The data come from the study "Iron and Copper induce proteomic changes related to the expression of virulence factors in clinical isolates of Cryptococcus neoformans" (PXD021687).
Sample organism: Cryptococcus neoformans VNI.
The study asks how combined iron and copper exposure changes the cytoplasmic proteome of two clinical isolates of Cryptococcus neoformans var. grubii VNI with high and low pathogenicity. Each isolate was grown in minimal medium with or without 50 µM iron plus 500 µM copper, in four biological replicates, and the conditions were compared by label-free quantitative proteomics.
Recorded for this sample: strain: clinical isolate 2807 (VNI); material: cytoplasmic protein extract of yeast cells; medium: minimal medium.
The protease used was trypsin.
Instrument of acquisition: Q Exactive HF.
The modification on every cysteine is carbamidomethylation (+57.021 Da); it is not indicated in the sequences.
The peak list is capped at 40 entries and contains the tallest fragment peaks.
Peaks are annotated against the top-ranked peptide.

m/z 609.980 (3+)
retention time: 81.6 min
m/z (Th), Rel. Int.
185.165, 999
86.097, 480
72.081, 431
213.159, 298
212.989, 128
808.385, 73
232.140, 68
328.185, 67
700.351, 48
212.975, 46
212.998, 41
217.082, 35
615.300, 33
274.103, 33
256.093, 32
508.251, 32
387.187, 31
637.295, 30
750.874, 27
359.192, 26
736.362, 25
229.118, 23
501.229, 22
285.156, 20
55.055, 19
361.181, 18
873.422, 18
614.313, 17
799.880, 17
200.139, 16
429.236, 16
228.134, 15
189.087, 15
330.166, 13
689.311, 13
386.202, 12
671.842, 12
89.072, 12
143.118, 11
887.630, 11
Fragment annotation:
232.14: y2 +GR
361.18: y3 +E
508.25: y4 +F
637.30: y5 +E
736.36: y6 +V
873.42: y7 +H
615.30: y10++ +NIE
671.84: y11++ +I
700.35: y12++ +G
750.87: y13++ +T
808.39: y14++ +D
213.16: b2 +VI
328.19: b3 +D
429.24: b4 +T
799.88: y14-NH3++
185.17: a2
189.09: internal-DT-CO
200.14: internal-IN-CO
217.08: internal-DT
228.13: internal-IN
229.12: internal-ID
256.09: internal-DTG-H2O
274.10: internal-DTG
285.16: internal-GIN
330.17: internal-IDT
386.20: internal-TGIN
387.19: internal-IDTG
72.08: imm. V
86.10: imm. L/I
First choice: VIDTGINIEHVEFEGR (very strong)
PTMs: none
Chemical formula: C80H126N22O27
Monoisotopic mass: 1826.9163 Da
Cleavage: one end was not made by the enzyme